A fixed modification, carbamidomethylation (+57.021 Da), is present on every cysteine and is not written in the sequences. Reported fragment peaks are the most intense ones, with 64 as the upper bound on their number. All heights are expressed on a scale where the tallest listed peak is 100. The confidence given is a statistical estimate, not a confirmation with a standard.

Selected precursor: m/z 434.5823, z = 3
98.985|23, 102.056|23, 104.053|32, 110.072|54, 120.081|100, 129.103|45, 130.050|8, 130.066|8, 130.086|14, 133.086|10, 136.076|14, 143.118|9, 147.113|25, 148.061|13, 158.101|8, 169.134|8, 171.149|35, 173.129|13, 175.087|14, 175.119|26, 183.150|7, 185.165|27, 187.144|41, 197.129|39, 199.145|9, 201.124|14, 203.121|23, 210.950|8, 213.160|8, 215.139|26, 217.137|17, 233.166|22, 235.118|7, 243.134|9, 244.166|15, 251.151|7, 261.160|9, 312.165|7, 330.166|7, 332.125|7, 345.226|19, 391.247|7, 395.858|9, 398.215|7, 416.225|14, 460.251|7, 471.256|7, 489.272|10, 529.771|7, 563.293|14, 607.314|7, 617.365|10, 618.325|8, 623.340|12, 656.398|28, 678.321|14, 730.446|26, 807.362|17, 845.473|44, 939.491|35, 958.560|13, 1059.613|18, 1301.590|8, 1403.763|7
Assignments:
| m/z | ion |
|---|---|
| 147.11 | y(1) |
| 489.27 | y(4) |
| 617.37 | y(5) |
| 730.45 | y(6) |
| 845.47 | y(7) |
| 958.56 | y(8) |
| 1059.61 | y(9) |
| 243.13 | b(2) |
| 129.10 | y(1)-H2O |
| 130.09 | y(1)-NH3 |
| 471.26 | y(4)-H2O |
| 102.06 | a(1) |
| 215.14 | a(2) |
Sequence: ELTLDLKDNLK (very high, 99%)
Elemental formula: C57H100N14O20 | Precursor mass error: +1.0 ppm | Share of listed intensity explained: 24% | Precursor neutral mass: 1300.725 Da

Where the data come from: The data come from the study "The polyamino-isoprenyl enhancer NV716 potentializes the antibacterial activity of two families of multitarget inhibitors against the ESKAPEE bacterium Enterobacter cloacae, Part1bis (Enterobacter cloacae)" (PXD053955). The sample under study is from Enterobacter cloacae. Recorded for this sample: strain: ATCC 23355; material: cell lysate; extract: streptavidin enrichment of click-labelled proteins. Protease: trypsin. Analysis was carried out on Q Exactive Plus. Fragment m/z values are singly charged equivalents where a charge could be assigned, and as recorded otherwise.